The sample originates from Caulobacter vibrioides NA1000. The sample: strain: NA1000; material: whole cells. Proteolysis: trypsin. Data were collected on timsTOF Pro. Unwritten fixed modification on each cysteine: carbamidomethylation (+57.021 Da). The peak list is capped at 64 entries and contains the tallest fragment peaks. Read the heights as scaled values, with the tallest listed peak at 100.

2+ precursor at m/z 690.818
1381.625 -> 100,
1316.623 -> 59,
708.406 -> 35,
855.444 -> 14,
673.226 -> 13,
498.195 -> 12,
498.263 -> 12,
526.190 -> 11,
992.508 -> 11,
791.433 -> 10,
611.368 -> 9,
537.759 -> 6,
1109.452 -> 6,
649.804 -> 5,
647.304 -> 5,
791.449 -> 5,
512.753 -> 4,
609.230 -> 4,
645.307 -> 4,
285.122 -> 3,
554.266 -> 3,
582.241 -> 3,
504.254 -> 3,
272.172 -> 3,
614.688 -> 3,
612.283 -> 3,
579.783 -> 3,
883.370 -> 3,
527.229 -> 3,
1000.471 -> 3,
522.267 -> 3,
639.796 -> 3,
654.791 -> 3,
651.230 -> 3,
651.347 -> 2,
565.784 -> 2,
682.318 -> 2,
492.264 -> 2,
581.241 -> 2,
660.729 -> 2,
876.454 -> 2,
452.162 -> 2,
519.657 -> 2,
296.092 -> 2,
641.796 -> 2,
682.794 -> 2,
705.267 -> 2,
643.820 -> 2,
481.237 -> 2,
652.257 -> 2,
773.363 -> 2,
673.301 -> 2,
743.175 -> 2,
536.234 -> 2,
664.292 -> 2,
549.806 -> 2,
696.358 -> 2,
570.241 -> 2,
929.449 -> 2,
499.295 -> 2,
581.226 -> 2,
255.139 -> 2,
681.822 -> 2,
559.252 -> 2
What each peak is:
272.172  y2
481.237  y4-NH3
498.195  a5
498.263  y4
522.267  y9-CH4SO++
526.190  b5
554.266  y9++
609.230  b6-CH4SO
647.304  y11++
673.226  b6
681.822  parent-H2O++
682.318  parent-H2O++ isotope
708.406  y6
855.444  y7
883.370  b8
992.508  y8
1109.452  b10
Likeliest peptide: SADDHM(ox)PLPEPR
Confidence in the match: secure, 99%
PTMs: oxidation on M6 | Molecular formula: C57H89N17O21S | Matched intensity: 33% | Backbone bonds with an ion: 7 of 11 | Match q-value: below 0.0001 | Protein match: Type I protein secretion ATP-binding protein RsaD (rsaD, A0A0H3C5F7) | Position in protein: 316-327 | Organism: Caulobacter vibrioides | Measured neutral mass: 1379.621 Da | Stretches of unproven order: A2-D3, P7-L8, P9-E10, P11-R12